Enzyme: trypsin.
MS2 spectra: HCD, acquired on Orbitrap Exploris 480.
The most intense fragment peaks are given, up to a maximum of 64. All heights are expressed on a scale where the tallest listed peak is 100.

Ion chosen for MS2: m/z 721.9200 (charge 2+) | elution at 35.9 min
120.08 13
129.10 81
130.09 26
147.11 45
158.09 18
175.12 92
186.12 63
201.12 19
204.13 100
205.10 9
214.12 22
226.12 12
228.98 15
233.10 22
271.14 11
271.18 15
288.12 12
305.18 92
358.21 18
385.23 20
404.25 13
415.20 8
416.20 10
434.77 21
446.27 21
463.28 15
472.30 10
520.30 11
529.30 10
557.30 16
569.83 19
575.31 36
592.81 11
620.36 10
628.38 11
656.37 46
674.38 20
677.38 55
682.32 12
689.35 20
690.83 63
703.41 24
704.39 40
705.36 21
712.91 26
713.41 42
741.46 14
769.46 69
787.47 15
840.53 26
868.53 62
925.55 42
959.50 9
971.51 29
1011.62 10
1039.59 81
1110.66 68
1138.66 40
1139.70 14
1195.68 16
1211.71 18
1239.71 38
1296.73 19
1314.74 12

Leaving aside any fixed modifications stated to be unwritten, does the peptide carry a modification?
No modification to report.

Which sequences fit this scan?
REGTLVLVGNVTGK
How sure: firm

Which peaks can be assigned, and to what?
y2 at 204.13; y3 at 305.18; y1-H2O at 129.10; b10 at 1039.59; b7 at 769.46; a11 at 1110.66; y2-H2O at 186.12; b8 at 868.53; b6 at 656.37; y1 at 147.11; parent-NH3++ at 713.41; b9 at 925.55; b11 at 1138.66; b12 at 1239.71; y6 at 575.31; y1-NH3 at 130.09; parent-H2O++ at 712.91; a8 at 840.53; int NV at 214.12; b8++ at 434.77; y7 at 674.38; b7++ at 385.23; b11++ at 569.83; int VT at 201.12; b13 at 1296.73; a12 at 1211.71; b5 at 557.30; y8 at 787.47; b9++ at 463.28; a7 at 741.46; y4 at 404.25; int EGT at 288.12; a6 at 628.38; int VGN at 271.14; b10++ at 520.30; b12++ at 620.36

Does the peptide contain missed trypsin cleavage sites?
Uncut after R1; total 1.

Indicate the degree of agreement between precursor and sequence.
The m/z calculates to 721.9199, so the error is +0.1 ppm.

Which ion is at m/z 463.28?
m/z 463.28 is labelled b9++, which refers to the first 9 residues (REGTLVLVG), charge 2+.

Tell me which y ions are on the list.
y1, y2, y3, y4, y6, y7 and y8.